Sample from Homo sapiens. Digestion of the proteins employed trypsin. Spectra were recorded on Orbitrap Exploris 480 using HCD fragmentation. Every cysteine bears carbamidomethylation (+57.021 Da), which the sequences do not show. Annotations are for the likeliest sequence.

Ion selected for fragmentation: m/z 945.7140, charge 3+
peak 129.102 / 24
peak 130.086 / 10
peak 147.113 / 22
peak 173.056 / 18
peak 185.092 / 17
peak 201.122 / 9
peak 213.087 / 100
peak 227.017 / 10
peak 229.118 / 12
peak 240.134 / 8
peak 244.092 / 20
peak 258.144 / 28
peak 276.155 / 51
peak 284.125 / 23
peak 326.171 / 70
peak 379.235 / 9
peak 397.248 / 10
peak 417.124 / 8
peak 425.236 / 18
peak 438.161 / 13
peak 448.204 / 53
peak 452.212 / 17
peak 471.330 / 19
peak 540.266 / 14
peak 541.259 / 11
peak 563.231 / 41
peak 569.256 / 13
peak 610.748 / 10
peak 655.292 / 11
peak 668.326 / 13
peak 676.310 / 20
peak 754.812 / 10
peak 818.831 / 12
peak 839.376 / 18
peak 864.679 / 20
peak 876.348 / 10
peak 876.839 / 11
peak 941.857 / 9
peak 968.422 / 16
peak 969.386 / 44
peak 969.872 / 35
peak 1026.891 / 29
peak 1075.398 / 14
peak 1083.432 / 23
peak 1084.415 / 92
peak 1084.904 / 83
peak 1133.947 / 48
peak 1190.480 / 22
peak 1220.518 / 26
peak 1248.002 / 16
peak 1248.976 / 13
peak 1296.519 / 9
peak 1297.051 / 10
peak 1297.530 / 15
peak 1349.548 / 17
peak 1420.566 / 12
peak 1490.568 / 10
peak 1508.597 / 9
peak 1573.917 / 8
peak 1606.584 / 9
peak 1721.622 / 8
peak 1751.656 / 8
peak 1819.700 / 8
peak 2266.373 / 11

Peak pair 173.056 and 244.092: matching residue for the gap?
The match is alanine (A): gap 71.036, residue mass 71.037.

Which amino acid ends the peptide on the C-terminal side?
K = lysine.

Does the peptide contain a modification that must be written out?
No, none.

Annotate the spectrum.
- y1, 147.113
- y2, 276.155
- y4, 448.204
- y5, 563.231
- y6, 676.310
- y7, 839.376
- y8, 968.422
- y9, 1083.432
- y10, 1220.518
- y10++, 610.748
- y11, 1349.548
- y12, 1420.566
- y14++, 818.831
- y15++, 876.348
- y17++, 969.386
- y18++, 1026.891
- y19++, 1084.415
- y20++, 1133.947
- y21++, 1190.480
- y22++, 1248.002
- y23++, 1296.519
- y23+++, 864.679
- b2, 173.056
- b3, 244.092
- b6, 569.256
- b7, 668.326
- b17++, 876.839
- y1-H2O, 129.102
- y1-NH3, 130.086
- y2-H2O, 258.144
- y13-NH3, 1490.568
- y19-H2O++, 1075.398
- b5-H2O, 438.161
- a6, 541.259
- internal PD-CO, 185.092
- internal DL-CO, 201.122
- internal PD, 213.087
- internal DL, 229.118
- internal DAP, 284.125
- internal PDL, 326.171
- internal DDGE, 417.124
- internal PDLV, 425.236
- internal PDLVD, 540.266
- internal PDLVDD, 655.292

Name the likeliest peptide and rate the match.
GDAPDLVDDGEDESAEHDEYIDGDEK
Probability: 0.99